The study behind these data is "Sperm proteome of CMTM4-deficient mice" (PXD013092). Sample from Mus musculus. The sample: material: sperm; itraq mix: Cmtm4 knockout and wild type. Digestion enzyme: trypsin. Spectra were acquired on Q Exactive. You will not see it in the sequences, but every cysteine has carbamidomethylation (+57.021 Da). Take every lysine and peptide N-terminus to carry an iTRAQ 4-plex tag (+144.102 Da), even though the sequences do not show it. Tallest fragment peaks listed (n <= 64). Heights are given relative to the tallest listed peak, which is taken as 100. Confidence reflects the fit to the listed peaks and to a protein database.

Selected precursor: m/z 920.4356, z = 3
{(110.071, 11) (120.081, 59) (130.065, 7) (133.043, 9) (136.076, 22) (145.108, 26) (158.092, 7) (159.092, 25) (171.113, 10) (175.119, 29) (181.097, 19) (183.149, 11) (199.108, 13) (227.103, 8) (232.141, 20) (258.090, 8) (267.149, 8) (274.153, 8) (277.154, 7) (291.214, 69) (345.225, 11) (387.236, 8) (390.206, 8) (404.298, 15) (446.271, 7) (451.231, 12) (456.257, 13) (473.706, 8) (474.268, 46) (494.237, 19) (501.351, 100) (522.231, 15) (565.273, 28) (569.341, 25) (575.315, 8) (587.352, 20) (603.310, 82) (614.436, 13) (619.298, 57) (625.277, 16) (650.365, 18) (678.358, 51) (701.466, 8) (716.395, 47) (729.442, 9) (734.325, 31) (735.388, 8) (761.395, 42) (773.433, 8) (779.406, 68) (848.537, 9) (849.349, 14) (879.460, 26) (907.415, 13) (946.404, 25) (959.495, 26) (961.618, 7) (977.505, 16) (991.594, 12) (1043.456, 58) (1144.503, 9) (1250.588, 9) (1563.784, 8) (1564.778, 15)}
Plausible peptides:
#1 SFDMPSSWVSQIEITPEEFETR | 0.90
PTMs: only the fixed ones
Calculated monoisotopic mass: 2758.2918 Da
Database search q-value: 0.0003
Residues whose order the peaks leave open: F2-D3, P5-I12, E13-T15, P16-T21
Peak identities:
y1: 175.12
y7: 907.42
y10: 1250.59
b1: 232.14
b3: 494.24
b4: 625.28
y1-17: 158.09
F immonium: 120.08
W immonium: 159.09
tag ion: 145.11